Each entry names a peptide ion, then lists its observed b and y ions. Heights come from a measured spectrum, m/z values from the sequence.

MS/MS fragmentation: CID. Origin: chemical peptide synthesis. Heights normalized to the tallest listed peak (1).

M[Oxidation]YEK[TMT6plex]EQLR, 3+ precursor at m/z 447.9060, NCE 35
175.119;0.19 (y(1))
273.156;0.05 (y(4)++)
288.203;0.14 (y(2))
311.106;0.11 (b(2))
399.207;0.37 (b(4)++)
416.262;0.37 (y(3))
440.149;0.16 (b(3))
451.785;0.04 (y(5)++)
463.728;0.09 (b(5)++)
516.306;1.00 (y(6)++)
527.757;0.11 (b(6)++)
545.304;0.25 (y(4))
584.299;0.12 (b(7)++)
597.838;0.33 (y(7)++)
797.406;0.02 (b(4))

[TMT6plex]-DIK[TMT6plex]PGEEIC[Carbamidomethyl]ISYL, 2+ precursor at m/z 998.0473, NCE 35
345.197;0.08 (b(1))
458.281;0.04 (b(2))
549.832;0.12 (b(6)++)
614.353;0.29 (b(7)++)
655.312;0.02 (y(5))
670.895;0.27 (b(8)++)
750.910;1.00 (b(9)++)
769.410;0.02 (y(11)++)
807.452;0.69 (b(10)++)
815.539;0.44 (b(3))
850.968;0.83 (b(11)++)
912.592;0.01 (b(4))
932.500;0.21 (b(12)++)
969.613;0.31 (b(5))
1098.656;0.07 (b(6))
1180.555;0.22 (y(10))
1227.698;0.11 (b(7))
1340.783;0.17 (b(8))
1500.813;0.03 (b(9))
1537.813;0.05 (y(11))
1613.897;0.03 (b(10))
1650.897;0.09 (y(12))

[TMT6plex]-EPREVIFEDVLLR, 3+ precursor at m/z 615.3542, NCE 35
175.119;0.02 (y(1))
306.687;0.05 (b(3)++)
359.213;0.34 (b(1))
371.208;0.03 (b(4)++)
401.287;0.01 (y(3))
420.742;0.02 (b(5)++)
456.266;0.06 (b(2))
477.285;0.05 (b(6)++)
500.355;0.39 (y(4))
502.792;0.03 (y(8)++)
550.819;0.06 (b(7)++)
552.327;0.01 (y(9)++)
672.854;0.85 (b(9)++)
722.388;0.18 (b(10)++)
741.409;0.04 (b(4))
743.425;1.00 (y(12)++)
744.425;0.35 (y(6))
778.930;0.25 (b(11)++)
835.472;0.11 (b(12)++)
891.493;0.07 (y(7))
1004.578;0.02 (y(8))
1103.646;0.01 (y(9))
1232.688;0.01 (y(10))

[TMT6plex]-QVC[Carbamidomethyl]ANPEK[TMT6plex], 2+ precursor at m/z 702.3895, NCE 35
358.229;0.47 (b(1))
376.276;0.44 (y(1))
394.229;0.01 (y(5)++)
457.297;0.43 (b(2))
474.245;0.03 (y(6)++)
505.318;0.10 (y(2))
602.371;1.00 (y(3))
617.328;0.26 (b(3))
688.365;0.16 (b(4))
716.414;0.21 (y(4))
787.451;0.08 (y(5))
802.408;0.83 (b(5))
947.482;0.63 (y(6))
1028.503;0.25 (b(7))
1046.550;0.46 (y(7))

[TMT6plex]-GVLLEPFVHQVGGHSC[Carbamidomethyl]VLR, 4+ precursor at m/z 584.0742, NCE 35
386.260;0.06 (b(2))
387.271;0.02 (y(3))
414.711;0.01 (y(7)++)
417.212;0.06 (y(11)+++)
443.222;0.03 (y(8)++)
450.235;0.05 (y(12)+++)
492.756;0.03 (y(9)++)
499.344;0.20 (b(3))
531.609;1.00 (y(14)+++)
547.302;0.06 (y(4))
556.785;0.05 (y(10)++)
567.321;0.06 (b(14)+++)
574.623;0.09 (y(15)+++)
596.332;0.02 (b(15)+++)
611.363;0.05 (b(9)++)
612.428;0.19 (b(4))
625.315;0.25 (y(11)++)
634.334;0.10 (y(5))
674.849;0.15 (y(12)++)
682.698;0.01 (b(17)+++)
724.927;0.01 (b(11)++)
741.471;0.45 (b(5))
748.383;0.08 (y(13)++)
753.438;0.01 (b(12)++)
781.948;0.04 (b(13)++)
796.909;0.50 (y(14)++)
850.478;0.02 (b(14)++)
861.431;0.02 (y(15)++)
885.436;0.03 (y(8))
984.504;0.02 (y(9))
985.592;0.04 (b(7))
1084.660;0.02 (b(8))
1112.563;0.01 (y(10))